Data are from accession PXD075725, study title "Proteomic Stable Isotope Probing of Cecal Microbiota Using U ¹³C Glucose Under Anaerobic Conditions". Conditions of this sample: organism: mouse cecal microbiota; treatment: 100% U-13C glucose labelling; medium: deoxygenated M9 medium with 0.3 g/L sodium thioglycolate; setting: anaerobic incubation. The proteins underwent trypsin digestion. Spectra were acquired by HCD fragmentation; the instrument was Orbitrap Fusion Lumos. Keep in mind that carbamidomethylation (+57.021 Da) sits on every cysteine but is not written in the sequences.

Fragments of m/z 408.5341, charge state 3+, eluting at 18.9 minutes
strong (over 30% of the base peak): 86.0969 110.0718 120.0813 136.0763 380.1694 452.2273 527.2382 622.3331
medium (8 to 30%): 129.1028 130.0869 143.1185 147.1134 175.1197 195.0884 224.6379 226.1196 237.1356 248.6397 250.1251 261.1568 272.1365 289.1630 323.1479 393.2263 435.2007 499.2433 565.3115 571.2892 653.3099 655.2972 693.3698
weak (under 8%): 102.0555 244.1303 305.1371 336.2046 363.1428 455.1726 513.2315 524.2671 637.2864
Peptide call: VVHGMEYFNK, 0.99
PTMs: none | Mass error: -0.0 ppm | Intensity explained: 39% | Order not fixed by the main ion series: Y7-F8
Annotated peaks:
mz,ion
102.0555,imm. E
110.0718,imm. H
120.0813,imm. F
129.1028,y1-18
130.0869,y1-17
136.0763,imm. Y
147.1134,y1
244.1303,y2-17
261.1568,y2
336.2046,b3
393.2263,b4
455.1726,int. HGME
513.2315,y8^2+
524.2671,b5
571.2892,y4
653.3099,b6
Another precursor seems to contribute: HGQGFAGLYNR (3+), giving y1 175.1197, b2 195.0884, y2 289.1630, b3 323.1479, b4 380.1694, y3 452.2273, b5 527.2382, y4 565.3115, y5 622.3331, b7 655.2972, y6 693.3698